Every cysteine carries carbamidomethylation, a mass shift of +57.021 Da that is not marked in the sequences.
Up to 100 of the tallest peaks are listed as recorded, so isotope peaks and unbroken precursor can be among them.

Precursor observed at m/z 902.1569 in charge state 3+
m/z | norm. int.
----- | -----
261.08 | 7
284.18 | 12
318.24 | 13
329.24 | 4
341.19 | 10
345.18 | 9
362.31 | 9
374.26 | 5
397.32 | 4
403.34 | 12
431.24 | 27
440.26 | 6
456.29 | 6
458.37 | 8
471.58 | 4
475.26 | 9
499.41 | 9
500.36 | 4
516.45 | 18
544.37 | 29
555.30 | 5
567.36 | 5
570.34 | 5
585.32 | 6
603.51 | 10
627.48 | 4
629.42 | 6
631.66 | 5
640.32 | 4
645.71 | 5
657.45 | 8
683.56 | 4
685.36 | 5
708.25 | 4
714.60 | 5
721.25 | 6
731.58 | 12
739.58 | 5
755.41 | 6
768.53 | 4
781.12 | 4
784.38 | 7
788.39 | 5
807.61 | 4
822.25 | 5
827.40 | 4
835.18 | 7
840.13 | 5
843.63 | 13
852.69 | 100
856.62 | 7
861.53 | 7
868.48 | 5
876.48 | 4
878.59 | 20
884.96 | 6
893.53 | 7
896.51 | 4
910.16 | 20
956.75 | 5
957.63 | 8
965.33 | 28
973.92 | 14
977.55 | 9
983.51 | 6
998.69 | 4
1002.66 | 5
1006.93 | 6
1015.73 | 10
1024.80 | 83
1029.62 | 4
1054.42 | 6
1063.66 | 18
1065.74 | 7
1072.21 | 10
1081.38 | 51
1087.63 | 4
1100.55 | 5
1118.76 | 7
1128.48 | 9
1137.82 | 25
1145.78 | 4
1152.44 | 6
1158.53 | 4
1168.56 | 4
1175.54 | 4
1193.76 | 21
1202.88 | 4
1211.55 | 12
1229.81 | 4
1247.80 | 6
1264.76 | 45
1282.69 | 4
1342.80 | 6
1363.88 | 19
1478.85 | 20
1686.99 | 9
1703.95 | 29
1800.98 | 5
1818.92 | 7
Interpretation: LGLFLITQDPQDVAESVFKQINTK [0.99]
Mods: none | Chemical formula: C123H198N30O38 | Theoretical neutral mass: 2703.4483 Da | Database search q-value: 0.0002 | Observed mass: 2703.449 Da | Order not fixed by the main ion series: L1-L3, P10-Q11, E15-S16, N22-K24
Peak assignments:
ion	m/z
y15++	852.69
y18++	1024.80
y19++	1081.38
y11+	1264.76
y15+	1703.95
b5+	544.37
b4+	431.24
y20++	1137.82
y10+	1193.76
y7+	878.59
y16++	910.16
y13+	1478.85
y12+	1363.88
a5+	516.45
y17++	973.92
y15-H2O++	843.63
y21++	1211.55
y6+	731.58
a4+	403.34
b3+	284.18
y19-H2O++	1072.21
y5+	603.51
y18-H2O++	1015.73
y3+	362.31
y8+	977.55
y4+	475.26
y3-NH3+	345.18
b6+	657.45
y4-NH3+	458.37
y7-NH3+	861.53
y16+	1818.92
y5-H2O+	585.32
y11-NH3+	1247.80
y16-H2O+	1800.98

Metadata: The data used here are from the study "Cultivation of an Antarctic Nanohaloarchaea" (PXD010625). Conditions of this sample: run type: fraction series; organism: Candidatus Nanohaloarchaeum antarcticus with Halorubrum lacusprofundi (enrichment co-culture); material: cells (whole cell protein extract); extract: SDS-PAGE gel slice, in-gel trypsin digest; fraction: gel slice 52-95 kDa. Cleavage enzyme: trypsin. Mass spectrometer used: Orbitrap Fusion Lumos. Fragments were measured at unit resolution, so match them within 0.5 m/z.